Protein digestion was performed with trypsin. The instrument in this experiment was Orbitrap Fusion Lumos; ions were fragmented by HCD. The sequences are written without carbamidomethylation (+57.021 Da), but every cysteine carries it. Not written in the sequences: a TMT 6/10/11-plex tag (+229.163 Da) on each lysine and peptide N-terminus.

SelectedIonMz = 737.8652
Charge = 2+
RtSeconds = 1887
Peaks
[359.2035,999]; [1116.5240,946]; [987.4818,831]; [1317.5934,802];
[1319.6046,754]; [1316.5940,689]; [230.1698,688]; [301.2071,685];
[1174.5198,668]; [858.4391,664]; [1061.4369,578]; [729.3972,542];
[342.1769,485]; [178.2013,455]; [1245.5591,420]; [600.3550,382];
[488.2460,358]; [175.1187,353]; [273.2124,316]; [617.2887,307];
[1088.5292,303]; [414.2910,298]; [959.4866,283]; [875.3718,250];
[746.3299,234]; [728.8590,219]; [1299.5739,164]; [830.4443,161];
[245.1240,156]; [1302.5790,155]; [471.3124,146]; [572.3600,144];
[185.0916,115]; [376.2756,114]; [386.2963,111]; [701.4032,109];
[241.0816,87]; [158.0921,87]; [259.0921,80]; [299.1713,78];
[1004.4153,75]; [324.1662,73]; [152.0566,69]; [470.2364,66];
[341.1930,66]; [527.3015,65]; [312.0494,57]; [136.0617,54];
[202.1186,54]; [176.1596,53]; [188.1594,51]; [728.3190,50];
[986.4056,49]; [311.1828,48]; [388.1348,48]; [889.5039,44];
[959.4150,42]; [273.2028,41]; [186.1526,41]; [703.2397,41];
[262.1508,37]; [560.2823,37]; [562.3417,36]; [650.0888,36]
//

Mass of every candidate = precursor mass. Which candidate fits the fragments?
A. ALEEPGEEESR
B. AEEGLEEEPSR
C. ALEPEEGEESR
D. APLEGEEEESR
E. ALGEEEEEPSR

ALGEEEEEPSR, choice E. Matches among the b and y ions: 6 for A, 12 for B, 6 for C, 4 for D and 18 for E.

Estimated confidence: high, 99%
Assigned peaks: y1-NH3 158.0921 | y1 175.1187 | int(PS) 185.0916 | whole tag 230.1698 | int(EE-H2O) 241.0816 | y2-NH3 245.1240 | int(EE) 259.0921 | y2 262.1508 | a1 273.2124 | b1 301.2071 | y3-H2O 341.1930 | y3-NH3 342.1769 | y3 359.2035 | a2 386.2963 | int(EEE) 388.1348 | b2 414.2910 | y4-H2O 470.2364 | b3 471.3124 | y4 488.2460 | a4 572.3600 | b4 600.3550 | y5 617.2887 | a5 701.4032 | y6-H2O 728.3190 | precursor-H2O++ 728.8590 | b5 729.3972 | y6 746.3299 | a6 830.4443 | b6 858.4391 | y7 875.3718 | a7 959.4866 | y8-H2O 986.4056 | b7 987.4818 | y8 1004.4153 | y9 1061.4369 | a8 1088.5292 | b8 1116.5240 | y10 1174.5198